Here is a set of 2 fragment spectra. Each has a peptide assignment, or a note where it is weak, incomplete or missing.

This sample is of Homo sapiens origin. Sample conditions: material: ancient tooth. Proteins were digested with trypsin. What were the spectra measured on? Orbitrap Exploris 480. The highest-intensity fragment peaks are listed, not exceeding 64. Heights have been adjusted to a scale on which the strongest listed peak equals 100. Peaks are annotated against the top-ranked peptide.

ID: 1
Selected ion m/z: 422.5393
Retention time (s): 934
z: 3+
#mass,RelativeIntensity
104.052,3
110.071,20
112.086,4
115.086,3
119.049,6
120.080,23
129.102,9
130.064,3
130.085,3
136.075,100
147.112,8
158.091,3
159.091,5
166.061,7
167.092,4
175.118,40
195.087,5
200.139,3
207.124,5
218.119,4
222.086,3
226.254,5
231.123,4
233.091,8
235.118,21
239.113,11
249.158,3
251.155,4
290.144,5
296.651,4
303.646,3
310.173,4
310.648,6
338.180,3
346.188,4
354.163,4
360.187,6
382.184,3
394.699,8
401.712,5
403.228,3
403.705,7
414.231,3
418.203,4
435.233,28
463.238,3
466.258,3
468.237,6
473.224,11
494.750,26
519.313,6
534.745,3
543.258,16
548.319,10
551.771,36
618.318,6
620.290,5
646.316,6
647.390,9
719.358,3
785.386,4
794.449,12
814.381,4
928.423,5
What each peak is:
112.086 Imm-R-NH3
136.075 Imm-Y
158.091 y1-NH3
159.091 Imm-W
175.118 y1
290.144 y2
310.648 b4++
401.712 y6++
403.228 y3
494.750 y7++
543.258 y8-NH3++
551.771 y8++
620.290 b4
646.316 y5
785.386 y6-NH3
Call: YNWRENLDR, probability 0.99
Theoretical neutral mass: 1264.5949 Da
Bonds covered: 7 of 8
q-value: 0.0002
Protein match: Prothrombin (F2, P00734)
Location: 453-461
Order not shown by the fragments: E5-N6
Probably mixed in: THPHFVIPYR, charge 3, m/z 422.90; its peaks: b2 239.113, y2 338.180, y3 435.233, b4 473.224, y4 548.319, b6 719.358, y6 794.449

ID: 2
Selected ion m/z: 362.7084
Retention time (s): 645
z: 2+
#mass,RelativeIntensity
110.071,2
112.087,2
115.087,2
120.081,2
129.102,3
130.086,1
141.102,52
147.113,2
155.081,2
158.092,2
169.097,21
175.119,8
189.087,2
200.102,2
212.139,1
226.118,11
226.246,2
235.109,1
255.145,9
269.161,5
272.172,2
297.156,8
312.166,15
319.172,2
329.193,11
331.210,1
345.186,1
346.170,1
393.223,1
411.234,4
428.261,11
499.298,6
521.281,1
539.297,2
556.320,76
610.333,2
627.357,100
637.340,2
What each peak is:
112.087 Imm-R-NH3
155.081 b2
158.092 y1-NH3
175.119 y1
255.145 y2-NH3
272.172 y2
312.166 y3-NH3
329.193 y3
610.333 y6-NH3
627.357 y6
Call: PGLQGPR, probability 0.55; else GPAGLGPR, probability 0.10; else PGAGLGPR, probability 0.05